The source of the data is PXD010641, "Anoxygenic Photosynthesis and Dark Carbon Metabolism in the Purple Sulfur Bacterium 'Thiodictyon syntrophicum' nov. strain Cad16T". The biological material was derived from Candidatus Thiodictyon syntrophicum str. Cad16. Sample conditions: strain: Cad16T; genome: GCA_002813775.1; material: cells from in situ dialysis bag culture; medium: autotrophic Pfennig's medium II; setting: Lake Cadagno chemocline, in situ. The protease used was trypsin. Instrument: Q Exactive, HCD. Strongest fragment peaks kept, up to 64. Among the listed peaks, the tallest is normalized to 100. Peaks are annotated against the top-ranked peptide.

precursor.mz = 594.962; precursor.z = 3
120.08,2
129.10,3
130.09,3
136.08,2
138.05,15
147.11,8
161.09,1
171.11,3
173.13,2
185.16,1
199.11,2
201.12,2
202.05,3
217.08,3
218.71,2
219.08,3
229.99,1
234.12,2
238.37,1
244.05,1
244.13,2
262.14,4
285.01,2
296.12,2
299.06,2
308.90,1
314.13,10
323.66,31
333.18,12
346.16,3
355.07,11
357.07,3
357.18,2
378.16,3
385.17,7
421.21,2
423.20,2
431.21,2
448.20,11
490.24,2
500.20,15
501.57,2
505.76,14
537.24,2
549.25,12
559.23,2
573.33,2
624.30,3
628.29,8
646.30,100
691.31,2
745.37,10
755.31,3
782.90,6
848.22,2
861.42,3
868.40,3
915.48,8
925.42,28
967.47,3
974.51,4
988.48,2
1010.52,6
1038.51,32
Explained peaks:
y1 +K	147.11
y2 +D	262.14
y3 +A	333.18
y4 +D	448.20
y5 +T	549.25
y6 +P	646.30
y6^2	323.66
y7 +V	745.37
y9 +GL	915.48
y15^2	782.90
b2 +AM[Oxidation]	219.08
b7	755.31
b7^2	378.16
b8 +L	868.40
b9 +G	925.42
b10 +L	1038.51
y1-18	129.10
y1-17	130.09
y2-18	244.13
y6-18	628.29
b7-64	691.31
b9-64	861.42
b10-64	974.51
int GL	171.11
int PT	199.11
int TD	217.08
int PTD-18	296.12
int PTD	314.13
int PTDA	385.17
int GLHD	423.20
int PTDAD	500.20
Best match: AM[Oxidation]NGLHDLGLVPTDADK
Confidence: confident
PTMs: oxidation on M2 | Chemical formula: C75H123N21O27S | Explained intensity: 77% | Bond coverage: 11 of 16 | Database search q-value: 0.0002 | Neutral mass: 1781.864 Da | Stretches of unproven order: A1-M2, N3-D7